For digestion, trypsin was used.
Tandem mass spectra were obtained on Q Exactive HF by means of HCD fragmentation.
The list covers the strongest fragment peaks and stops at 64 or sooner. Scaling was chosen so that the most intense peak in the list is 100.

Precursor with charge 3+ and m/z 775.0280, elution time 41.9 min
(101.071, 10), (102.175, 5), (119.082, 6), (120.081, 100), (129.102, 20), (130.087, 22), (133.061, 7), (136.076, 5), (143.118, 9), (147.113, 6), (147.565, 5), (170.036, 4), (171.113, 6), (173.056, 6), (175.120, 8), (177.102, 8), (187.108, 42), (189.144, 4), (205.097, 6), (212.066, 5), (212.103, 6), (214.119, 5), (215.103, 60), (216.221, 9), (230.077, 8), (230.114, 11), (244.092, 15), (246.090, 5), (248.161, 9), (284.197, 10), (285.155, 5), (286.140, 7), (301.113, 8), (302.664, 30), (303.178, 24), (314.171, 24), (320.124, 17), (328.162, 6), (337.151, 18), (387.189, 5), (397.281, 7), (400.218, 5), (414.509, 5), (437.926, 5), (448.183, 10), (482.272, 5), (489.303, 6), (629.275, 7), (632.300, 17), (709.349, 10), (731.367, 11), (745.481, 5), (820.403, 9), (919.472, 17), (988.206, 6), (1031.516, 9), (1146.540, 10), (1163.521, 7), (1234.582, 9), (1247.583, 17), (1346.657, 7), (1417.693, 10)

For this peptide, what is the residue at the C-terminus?
Arginine, R.

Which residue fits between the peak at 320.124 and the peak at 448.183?
The difference is 128.059, which corresponds to glutamine (Q), residue mass 128.059.

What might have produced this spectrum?
FGDQMNNVAVTDGDKVEAEQR (0.99)

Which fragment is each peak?
- y1, 175.120
- y2, 303.178
- y5, 632.300
- y6, 731.367
- y9, 1031.516
- y10, 1146.540
- y11, 1247.583
- y12, 1346.657
- y13, 1417.693
- y13++, 709.349
- b2, 205.097
- b3, 320.124
- b4, 448.183
- a2, 177.102
- internal NVA, 285.155
- internal GDQ, 301.113
- internal NNV, 328.162
- internal AVTD, 387.189
- internal GDKV, 400.218
- immonium Q, 101.071
- immonium F, 120.081

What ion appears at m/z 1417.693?
At m/z 1417.693: y13, corresponding to the last 13 residues (AVTDGDKVEAEQR), charge 1+.

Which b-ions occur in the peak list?
b2, b3 and b4.

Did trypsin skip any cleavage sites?
Cleavage did not occur after K15; the total is 1.

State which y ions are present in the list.
y1, y2, y5, y6, y9, y10, y11, y12 and y13.